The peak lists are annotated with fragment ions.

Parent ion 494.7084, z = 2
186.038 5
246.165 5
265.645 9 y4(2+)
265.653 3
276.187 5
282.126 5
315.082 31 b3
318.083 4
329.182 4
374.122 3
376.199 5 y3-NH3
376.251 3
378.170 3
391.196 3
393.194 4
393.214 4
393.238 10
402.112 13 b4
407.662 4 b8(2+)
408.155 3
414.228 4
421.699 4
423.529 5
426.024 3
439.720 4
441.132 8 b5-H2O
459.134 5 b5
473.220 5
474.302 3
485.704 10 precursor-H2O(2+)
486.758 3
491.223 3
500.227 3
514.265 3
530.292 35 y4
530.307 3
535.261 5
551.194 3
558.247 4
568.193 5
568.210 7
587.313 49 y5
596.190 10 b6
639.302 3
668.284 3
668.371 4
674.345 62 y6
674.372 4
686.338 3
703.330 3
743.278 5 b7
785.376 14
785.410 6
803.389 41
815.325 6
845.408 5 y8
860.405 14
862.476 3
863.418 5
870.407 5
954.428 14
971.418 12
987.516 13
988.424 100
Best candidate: C(+39.99)NGSGHFAR (prob. 0.90)
Mods: cyclised carbamidomethylation on C1
Calculated mass: 987.3981 Da
Precursor error: +4.2 ppm
Cleavages seen: 7 of 8

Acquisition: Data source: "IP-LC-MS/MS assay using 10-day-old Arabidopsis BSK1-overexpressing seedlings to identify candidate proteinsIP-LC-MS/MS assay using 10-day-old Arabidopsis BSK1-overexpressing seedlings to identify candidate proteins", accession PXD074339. The sample was taken from Arabidopsis thaliana. Seedling proteins extracted in sucrose/Tris buffer, anti-GFP magnetic bead immunoprecipitation, DTT reduction, iodoacetamide alkylation, trypsin digestion; Easy-nLC 1200 coupled to timsTOF Pro LC-MS/MS. Protease used: trypsin. The instrument was timsTOF Pro, and the fragmentation method was CID.